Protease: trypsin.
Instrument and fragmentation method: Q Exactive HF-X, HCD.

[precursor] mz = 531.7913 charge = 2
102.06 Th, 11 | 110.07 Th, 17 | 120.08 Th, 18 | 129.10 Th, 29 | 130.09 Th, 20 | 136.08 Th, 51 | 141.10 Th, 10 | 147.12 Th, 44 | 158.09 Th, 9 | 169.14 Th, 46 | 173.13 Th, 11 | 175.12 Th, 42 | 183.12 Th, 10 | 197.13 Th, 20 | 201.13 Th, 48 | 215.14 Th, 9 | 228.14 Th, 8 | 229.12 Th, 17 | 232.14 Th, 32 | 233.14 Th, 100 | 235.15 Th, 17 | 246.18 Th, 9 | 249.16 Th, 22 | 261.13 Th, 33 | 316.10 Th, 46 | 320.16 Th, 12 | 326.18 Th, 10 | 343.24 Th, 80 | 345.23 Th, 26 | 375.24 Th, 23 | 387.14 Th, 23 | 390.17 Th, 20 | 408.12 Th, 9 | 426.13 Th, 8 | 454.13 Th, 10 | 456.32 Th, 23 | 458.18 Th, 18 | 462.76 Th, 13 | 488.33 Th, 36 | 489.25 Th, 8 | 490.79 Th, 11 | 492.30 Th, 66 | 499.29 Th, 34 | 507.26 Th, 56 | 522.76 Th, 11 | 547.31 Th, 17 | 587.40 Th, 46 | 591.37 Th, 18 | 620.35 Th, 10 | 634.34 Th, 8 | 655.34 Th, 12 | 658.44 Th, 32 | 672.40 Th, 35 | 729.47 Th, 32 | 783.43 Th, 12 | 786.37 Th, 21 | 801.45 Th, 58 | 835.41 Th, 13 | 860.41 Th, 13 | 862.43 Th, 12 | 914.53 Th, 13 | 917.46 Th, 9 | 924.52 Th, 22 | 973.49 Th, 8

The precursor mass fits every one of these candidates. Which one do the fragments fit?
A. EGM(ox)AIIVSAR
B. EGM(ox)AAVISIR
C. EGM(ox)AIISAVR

Selected: B, EGM(ox)AAVISIR. Per candidate, the matched b and y ions number 3 for A, 6 for B and 4 for C.

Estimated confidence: confident
Annotated peaks:
102.06 → a1
158.09 → y1-NH3
175.12 → y1
316.10 → b3-H2O
375.24 → y3
387.14 → b4-H2O
458.18 → b5-H2O
488.33 → y4
587.40 → y5
658.44 → y6
729.47 → y7
Likely also present: M(ox)LESELPVK, charge 2, m/z 531.29; its peaks: y1 147.12, y2 246.18, b2 261.13, y3 343.24, b3 390.17, y4 456.32, y6 672.40, y7 801.45, y8 914.53